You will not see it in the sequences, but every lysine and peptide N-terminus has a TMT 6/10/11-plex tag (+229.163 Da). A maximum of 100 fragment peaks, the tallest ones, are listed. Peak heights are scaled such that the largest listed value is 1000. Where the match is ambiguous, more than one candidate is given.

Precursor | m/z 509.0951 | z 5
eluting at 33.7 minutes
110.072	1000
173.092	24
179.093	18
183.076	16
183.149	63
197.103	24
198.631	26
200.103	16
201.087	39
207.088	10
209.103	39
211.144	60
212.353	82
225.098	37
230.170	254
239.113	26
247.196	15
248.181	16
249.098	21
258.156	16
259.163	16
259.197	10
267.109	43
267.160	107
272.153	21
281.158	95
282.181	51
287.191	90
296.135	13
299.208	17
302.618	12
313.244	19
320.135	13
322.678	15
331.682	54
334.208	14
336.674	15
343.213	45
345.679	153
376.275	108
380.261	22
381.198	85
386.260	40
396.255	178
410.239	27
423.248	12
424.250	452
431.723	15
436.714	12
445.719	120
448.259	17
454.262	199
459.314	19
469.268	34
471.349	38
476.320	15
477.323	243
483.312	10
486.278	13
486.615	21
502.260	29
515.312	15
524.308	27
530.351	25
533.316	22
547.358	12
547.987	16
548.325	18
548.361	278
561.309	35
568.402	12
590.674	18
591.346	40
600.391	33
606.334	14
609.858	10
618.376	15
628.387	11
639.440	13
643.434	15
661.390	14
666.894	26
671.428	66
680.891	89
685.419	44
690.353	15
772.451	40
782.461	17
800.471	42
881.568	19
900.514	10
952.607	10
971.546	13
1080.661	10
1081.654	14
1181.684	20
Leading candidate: GHHEAELKPLAQSHATK
Match confidence: confident, 99%
Modifications: only the fixed ones; Error: -1.6 ppm; Matched intensity: 85%; Bonds covered: 16 of 16; Species: Equus caballus
Assignments:
- immonium H, 110.072
- b2, 424.250
- y3, 548.361
- whole tag, 230.170
- y2, 477.323
- b8+++, 454.262
- a2, 396.255
- b4++, 345.679
- b6++, 445.719
- y1, 376.275
- b3++, 281.158
- b1, 287.191
- b8++, 680.891
- b5++, 381.198
- internal AELK, 671.428
- internal PL-CO, 183.149
- internal PL, 211.144
- internal PLA, 282.181
- y4++, 343.213
- y4, 685.419
- internal HE, 267.109
- y5, 772.451
- y9++, 591.346
- internal HA, 209.103
- internal EA, 201.087
- internal LK, 471.349
- internal SH, 225.098
- b3, 561.309
- internal ELK, 600.391
- b7++, 502.260
- internal PLAQ, 410.239
- b10+++, 524.308
- internal HE-CO, 239.113
- y3-H2O, 530.351
- internal SH-CO, 197.103
- internal AT, 173.092
- a3, 533.316
- b9+++, 486.615
- b3-H2O++, 272.153
- internal HE-H2O, 249.098
- y9, 1181.684
- y2-H2O, 459.314
- b12+++, 590.674
- b11+++ iso1, 548.325
- y5+++, 258.156
- internal EA-H2O, 183.076
- b11+++, 547.987
- internal AQ, 200.103
- b4, 690.353
- b4-H2O++, 336.674
- y4-H2O++, 334.208
- y7, 971.546
- internal KPLA, 639.440
- y7++, 486.278
- internal SHA, 296.135
- b6-H2O++, 436.714
- internal LKP, 568.402
- a1, 259.197
- y6, 900.514
- internal SH-H2O, 207.088

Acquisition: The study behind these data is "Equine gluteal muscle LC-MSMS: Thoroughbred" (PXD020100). Organism(s): Equus caballus. Proteins were digested with trypsin. MS used: Q Exactive HF.